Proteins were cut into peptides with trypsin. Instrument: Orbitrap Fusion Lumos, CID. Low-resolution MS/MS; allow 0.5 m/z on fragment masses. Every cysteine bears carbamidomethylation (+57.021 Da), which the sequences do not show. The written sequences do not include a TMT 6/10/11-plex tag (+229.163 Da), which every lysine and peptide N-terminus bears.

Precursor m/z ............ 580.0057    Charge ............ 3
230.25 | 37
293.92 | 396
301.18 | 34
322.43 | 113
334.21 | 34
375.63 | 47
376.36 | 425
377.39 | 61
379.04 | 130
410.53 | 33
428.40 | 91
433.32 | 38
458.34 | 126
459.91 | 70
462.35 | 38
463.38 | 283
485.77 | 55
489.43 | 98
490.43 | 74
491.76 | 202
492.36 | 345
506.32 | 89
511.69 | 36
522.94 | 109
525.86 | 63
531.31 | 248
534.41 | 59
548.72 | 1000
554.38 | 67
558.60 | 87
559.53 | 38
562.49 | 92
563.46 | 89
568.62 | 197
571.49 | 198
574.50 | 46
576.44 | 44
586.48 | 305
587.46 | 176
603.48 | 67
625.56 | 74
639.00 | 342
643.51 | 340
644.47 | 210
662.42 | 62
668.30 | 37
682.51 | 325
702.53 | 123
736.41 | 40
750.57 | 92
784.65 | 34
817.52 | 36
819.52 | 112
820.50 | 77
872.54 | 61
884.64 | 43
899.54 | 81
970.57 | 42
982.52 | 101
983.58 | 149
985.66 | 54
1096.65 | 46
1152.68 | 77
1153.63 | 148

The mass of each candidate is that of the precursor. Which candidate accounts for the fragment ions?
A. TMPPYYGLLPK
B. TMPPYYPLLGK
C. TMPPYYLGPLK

C, that is, TMPPYYLGPLK. Tally of matched b and y ions: 11 for A, 9 for B and 14 for C.

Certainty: near certain, 99%
Identified fragments: y3^2 = 293.92, y4^2 = 322.43, y1 = 376.36, y1 isotope = 377.39, y5^2 = 379.04, b2 = 462.35, y2 = 489.43, b6^2 = 491.76, a3 = 531.31, b7^2 = 548.72, y3 = 586.48, y9^2 = 639.00, y4 = 643.51, b5 = 819.52, b5 isotope = 820.50, b6 = 982.52, b8 = 1152.68